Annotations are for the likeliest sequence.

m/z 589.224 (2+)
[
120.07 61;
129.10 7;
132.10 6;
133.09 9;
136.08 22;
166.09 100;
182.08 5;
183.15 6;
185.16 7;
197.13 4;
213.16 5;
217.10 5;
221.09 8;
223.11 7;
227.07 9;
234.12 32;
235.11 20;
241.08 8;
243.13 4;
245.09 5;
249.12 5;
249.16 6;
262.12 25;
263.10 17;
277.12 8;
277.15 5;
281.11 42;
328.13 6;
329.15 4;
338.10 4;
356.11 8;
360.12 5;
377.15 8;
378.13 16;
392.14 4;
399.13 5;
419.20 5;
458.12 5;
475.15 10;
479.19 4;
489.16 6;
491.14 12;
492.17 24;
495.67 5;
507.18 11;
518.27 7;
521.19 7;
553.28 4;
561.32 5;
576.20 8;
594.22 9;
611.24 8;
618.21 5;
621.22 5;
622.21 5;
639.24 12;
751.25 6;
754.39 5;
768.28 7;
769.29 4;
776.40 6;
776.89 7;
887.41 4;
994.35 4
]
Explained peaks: 166.09 [y1 +F], 281.11 [y2 +D], 262.12 [b2 +NF], 377.15 [b3 +D], 492.17 [b4 +D], 639.24 [b5 +F], 768.28 [b6 +E], 263.10 [y2-H2O], 392.14 [y3-H2O], 521.19 [y4-H2O], 245.09 [b2-NH3], 360.12 [b3-NH3], 475.15 [b4-NH3], 621.22 [b5-H2O], 622.21 [b5-NH3], 994.35 [b8-H2O], 234.12 [a2], 611.24 [a5], 249.12 [internal FE-CO], 277.12 [internal FE], 378.13 [internal FDD]
Best match: NFDDFEEDF
P(correct): 0.99
PTMs: none
Elemental formula: C53H64N10O21
Bonds covered: 7 of 8
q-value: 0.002
From protein: Peregrin (BRPF1, P55201)
Neutral mass: 1176.433 Da
Order taken from the database: N1-F2

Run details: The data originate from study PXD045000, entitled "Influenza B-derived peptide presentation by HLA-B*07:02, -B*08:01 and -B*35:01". Material from Homo sapiens was analysed. Sample conditions: strain: C1R.B*35:01; material: B-lymphoblastoid cells; genotype: transfected with HLA-B*35:01; treatment: uninfected; extract: HLA class I peptides immunopurified with W6/32 antibody; fraction: pool 7. Peptides analyzed as is, no protease digest. Source instrument: Q Exactive.